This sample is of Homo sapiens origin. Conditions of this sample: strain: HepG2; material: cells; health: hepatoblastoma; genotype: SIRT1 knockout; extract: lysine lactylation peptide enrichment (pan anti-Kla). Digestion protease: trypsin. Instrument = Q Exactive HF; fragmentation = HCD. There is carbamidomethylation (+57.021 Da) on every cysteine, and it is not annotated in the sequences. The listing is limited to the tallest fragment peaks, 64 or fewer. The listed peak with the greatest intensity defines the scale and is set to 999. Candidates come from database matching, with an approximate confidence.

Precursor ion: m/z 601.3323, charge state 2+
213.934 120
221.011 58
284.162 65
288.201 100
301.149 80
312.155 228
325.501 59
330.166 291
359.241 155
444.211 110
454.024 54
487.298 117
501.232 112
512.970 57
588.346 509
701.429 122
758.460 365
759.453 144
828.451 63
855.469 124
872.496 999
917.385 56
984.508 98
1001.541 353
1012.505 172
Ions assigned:
y2 +LR	288.20
y3 +A	359.24
y4 +Q	487.30
y5 +T	588.35
y6 +I	701.43
y7 +G	758.46
y8 +N	872.50
y9 +E	1001.54
b2 +K[+72.0211]E	330.17
b3 +N	444.21
b4 +G	501.23
y8-NH3	855.47
y9-NH3	984.51
b2-H2O	312.16
TQA internal	301.15
Best match: K[+72.0211]ENGITQALR
Confidence in the match: good
Also possible: none found
Modified residues: lactylation on K1
Mass error: +3.2 ppm
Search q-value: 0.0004
Protein: G patch domain-containing protein 4 (GPATCH4, Q5T3I0)
Organism: Homo sapiens